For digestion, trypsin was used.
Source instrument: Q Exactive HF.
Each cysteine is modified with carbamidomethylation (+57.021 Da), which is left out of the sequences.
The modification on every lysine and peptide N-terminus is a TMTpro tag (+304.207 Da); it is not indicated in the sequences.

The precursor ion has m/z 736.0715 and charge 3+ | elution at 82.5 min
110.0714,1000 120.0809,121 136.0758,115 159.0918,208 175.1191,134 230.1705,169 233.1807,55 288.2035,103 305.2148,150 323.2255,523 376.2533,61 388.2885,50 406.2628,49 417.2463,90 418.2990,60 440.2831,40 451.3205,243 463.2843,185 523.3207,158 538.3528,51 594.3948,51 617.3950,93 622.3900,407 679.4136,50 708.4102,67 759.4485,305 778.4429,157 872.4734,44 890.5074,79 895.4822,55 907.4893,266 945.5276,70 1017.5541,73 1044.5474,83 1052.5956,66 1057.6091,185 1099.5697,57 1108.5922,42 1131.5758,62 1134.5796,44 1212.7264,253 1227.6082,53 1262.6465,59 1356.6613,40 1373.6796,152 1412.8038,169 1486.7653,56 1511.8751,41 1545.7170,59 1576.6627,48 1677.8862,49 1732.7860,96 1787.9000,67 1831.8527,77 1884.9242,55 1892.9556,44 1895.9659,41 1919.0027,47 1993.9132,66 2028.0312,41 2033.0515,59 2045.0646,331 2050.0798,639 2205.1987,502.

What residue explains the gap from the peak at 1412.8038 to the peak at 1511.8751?
Gap 99.0713: valine (V), residue mass 99.0684.

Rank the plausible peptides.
{"LGFDKENVYDELR": "99%"}

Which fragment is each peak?
622.3900 is b3+; 1412.8038 is b7+; 305.2148 is tag ion; 175.1191 is y1+; 120.0809 is imm F; 136.0758 is imm Y; 288.2035 is y2+; 417.2463 is y3+; 418.2990 is b1+; 895.4822 is b10++; 594.3948 is a3+; 1919.0027 is b11+; 1511.8751 is b8+

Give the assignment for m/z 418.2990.
m/z 418.2990 represents b1+, namely the first residue (L), charge 1+.